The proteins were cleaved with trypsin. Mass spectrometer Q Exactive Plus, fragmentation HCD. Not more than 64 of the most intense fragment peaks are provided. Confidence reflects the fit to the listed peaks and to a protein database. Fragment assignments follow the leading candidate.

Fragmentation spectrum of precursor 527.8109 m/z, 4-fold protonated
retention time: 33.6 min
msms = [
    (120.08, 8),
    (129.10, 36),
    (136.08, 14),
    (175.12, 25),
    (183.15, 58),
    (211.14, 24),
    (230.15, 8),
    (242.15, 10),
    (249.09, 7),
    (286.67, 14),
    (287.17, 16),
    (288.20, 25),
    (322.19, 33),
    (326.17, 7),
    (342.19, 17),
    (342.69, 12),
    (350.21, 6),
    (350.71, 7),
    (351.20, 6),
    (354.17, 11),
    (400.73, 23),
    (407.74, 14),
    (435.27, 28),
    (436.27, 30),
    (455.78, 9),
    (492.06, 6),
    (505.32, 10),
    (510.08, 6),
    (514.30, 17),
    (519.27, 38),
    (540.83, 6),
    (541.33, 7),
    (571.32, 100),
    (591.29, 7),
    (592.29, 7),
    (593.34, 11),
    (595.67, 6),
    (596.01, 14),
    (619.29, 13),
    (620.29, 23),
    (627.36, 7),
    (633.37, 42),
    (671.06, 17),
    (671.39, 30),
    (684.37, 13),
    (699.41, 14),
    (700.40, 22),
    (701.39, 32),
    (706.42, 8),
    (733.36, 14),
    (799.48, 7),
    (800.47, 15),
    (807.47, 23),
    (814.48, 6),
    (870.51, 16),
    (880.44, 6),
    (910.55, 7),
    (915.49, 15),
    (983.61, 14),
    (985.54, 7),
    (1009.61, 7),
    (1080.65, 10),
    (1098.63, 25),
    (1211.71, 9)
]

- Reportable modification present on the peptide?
  No, there is none to report.

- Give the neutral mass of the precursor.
  2107.214 Da, from (m/z − 1.00728) × 4.

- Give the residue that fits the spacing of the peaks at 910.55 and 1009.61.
  The spacing comes out at 99.06. That corresponds to valine (V), residue mass 99.07.

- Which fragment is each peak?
  immonium Y at 136.08 | y1 at 175.12 | a2 at 183.15 | b2 at 211.14 | int(TK) at 230.15 | int(AVA) at 242.15 | int(TKG) at 287.17 | y2 at 288.20 | y6²⁺ at 350.21 | y7²⁺ at 400.73 | b8²⁺ at 455.78 | b9²⁺ at 505.32 | y4 at 514.30 | b10²⁺ at 540.83 | b10²⁺ isotope at 541.33 | y5 at 571.32 | y16³⁺ at 595.67 | y17³⁺ at 633.37 | y18³⁺ at 671.06 | y18³⁺ isotope at 671.39 | y6 at 699.41 | y7 at 800.47 | b8 at 910.55 | y8 at 915.49 | b9 at 1009.61 | b10 at 1080.65

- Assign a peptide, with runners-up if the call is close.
  PILYRPVAVALDTKGPEIR
Conf.: confident

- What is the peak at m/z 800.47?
  m/z 800.47, ion y7, the last 7 residues (TKGPEIR), charge 1+.

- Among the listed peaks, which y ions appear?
  y1, y2, y4, y5, y6, y7, y8, y16, y17 and y18.

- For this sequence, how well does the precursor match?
  Expected m/z 527.8111; deviation -0.4 ppm.